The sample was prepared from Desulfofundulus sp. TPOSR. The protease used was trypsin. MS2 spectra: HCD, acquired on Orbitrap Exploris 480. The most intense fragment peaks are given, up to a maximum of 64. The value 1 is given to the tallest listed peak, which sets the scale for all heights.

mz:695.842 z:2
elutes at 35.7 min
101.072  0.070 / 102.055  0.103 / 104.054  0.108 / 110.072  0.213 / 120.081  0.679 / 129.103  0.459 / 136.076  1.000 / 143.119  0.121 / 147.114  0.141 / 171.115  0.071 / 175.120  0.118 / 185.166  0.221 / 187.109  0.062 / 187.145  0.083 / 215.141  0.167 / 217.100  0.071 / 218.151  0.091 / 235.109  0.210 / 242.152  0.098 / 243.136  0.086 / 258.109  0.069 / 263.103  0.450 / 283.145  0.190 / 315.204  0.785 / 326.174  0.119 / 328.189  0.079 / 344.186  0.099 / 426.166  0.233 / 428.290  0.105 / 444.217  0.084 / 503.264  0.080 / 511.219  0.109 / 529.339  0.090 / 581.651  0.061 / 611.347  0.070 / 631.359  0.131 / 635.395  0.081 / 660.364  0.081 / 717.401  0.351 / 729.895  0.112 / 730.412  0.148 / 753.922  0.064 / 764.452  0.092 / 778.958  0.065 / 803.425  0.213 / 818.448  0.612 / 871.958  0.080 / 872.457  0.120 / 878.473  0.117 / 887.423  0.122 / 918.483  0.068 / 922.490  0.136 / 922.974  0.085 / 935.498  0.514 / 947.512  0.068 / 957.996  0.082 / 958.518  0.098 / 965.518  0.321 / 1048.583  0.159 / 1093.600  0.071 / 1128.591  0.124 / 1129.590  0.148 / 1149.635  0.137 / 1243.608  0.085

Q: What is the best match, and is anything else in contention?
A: FDYFTGMTLPAK
Certainty: 99%

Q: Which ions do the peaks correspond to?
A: y1 +K 147.114, y2 +A 218.151, y3 +P 315.204, y4 +L 428.290, y5 +T 529.339, y7 +GM 717.401, y8 +T 818.448, y9 +F 965.518, y10 +Y 1128.591, y11 +D 1243.608, b2 +FD 263.103, b3 +Y 426.166, y1-H2O 129.103, y9-H2O 947.512, a2 235.109, internal-TL-CO 187.145, internal-TL 215.141, immonium M 104.054, immonium F 120.081, immonium Y 136.076, y10 isotope 1129.590

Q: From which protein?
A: Dissimilatory sulfite reductase beta subunit (SAMN02745219_00873, A0A1M6DA33, Desulfofundulus thermosubterraneus), residues 173 to 184.

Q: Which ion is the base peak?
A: At m/z 136.076: immonium Y, corresponding to the immonium ion of tyrosine.